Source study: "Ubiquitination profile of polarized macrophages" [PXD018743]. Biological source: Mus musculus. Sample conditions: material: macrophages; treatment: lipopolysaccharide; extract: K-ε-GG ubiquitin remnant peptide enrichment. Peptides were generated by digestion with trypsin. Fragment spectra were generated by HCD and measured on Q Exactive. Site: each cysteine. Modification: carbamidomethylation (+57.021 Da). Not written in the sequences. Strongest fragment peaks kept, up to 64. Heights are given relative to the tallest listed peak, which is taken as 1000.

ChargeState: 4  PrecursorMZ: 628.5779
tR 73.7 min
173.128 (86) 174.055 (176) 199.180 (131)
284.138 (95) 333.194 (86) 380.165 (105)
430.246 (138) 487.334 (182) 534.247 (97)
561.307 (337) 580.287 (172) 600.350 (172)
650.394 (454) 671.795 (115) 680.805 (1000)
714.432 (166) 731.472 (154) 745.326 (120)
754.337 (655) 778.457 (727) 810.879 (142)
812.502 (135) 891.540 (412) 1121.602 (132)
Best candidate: HQNPGHTLEAGW[Dioxidation]FLLQYALRK
Conf.: doubtful
Competing matches: n/a
Precursor neutral mass: 2510.282 Da
Fragment ions: b3 = 380.165; y4 = 487.334; b5 = 534.247; y5 = 650.394; b12-H2O++ = 671.795; b12++ = 680.805; b13-H2O++ = 745.326; b13++ = 754.337; y6 = 778.457; b14++ = 810.879; y7 = 891.540